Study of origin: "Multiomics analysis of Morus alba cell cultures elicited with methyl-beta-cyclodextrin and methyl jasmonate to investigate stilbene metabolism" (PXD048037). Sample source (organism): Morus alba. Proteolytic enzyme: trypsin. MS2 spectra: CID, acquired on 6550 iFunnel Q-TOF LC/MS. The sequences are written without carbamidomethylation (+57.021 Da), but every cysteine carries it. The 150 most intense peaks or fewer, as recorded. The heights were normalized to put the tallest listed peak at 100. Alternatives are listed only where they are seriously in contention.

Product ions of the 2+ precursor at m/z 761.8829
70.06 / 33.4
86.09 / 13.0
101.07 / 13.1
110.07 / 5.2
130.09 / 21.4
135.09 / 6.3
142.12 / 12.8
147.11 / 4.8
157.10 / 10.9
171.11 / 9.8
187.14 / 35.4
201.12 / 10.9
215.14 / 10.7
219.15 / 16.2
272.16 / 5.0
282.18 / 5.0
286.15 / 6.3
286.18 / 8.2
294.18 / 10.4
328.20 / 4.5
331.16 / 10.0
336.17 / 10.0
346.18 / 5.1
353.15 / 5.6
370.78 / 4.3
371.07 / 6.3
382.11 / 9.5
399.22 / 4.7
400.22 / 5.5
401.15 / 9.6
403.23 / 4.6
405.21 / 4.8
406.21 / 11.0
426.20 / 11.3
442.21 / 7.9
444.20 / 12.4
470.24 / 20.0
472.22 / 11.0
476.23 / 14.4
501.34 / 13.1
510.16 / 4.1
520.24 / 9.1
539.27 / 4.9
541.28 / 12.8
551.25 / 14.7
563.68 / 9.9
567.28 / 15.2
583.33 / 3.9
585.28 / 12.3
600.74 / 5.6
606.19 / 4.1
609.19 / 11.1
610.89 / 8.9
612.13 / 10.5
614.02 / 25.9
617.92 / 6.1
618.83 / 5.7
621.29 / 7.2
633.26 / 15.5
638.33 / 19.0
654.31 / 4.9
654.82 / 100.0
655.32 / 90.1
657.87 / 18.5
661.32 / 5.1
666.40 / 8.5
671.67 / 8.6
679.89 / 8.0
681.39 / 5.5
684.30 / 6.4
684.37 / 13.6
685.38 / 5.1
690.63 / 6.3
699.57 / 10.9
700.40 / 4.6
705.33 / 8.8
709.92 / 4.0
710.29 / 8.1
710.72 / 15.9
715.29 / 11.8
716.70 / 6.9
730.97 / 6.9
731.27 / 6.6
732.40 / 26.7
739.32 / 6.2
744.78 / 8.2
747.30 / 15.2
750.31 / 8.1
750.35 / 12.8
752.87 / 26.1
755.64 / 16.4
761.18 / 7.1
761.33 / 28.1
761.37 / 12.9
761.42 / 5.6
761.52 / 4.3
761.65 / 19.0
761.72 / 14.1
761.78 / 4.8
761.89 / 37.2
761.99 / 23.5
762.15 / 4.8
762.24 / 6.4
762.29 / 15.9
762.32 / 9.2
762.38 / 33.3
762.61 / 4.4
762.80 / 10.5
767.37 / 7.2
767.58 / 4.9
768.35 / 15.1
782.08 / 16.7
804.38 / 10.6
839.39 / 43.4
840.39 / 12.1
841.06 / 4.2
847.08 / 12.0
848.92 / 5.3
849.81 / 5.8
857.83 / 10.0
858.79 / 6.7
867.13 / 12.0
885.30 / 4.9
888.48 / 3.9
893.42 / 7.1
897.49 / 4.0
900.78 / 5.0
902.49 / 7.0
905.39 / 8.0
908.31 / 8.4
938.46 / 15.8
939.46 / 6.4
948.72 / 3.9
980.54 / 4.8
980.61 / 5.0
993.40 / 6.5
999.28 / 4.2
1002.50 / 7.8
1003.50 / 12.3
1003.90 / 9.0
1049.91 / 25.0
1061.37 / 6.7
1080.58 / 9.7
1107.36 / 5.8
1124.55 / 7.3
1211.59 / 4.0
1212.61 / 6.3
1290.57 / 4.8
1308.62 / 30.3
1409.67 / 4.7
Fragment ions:
- 70.06: immonium P
- 86.09: immonium L/I
- 187.14: a2
- 215.14: b2
- 286.15: y2-H2O
- 294.18: b3-H2O
- 399.22: b4
- 405.21: y3
- 472.22: int. TPSW
- 520.24: y4
- 541.28: int. PSWVA
- 621.29: y5
- 654.82: y11++
- 655.32: y11++ isotope
- 684.37: b6
- 685.38: b6 isotope
- 705.33: y12++
- 750.35: y6-H2O
- 752.87: p-H2O++
- 768.35: y6
- 839.39: y7
- 840.39: y7 isotope
- 902.49: b8
- 938.46: y8
- 939.46: y8 isotope
- 1124.55: y9
- 1308.62: y11
- 1409.67: y12
Candidate: ITPSWVAFTDTER - firm
Modifications: none
Elemental formula: C69H103N17O22
Error: +3.2 ppm
Share of listed intensity explained: 32%
Protein: Luminal-binding protein 5 (L484_002884, W9S6W7)
Neutral mass: 1521.751 Da
Order taken from the database: P3-S4, T11-R13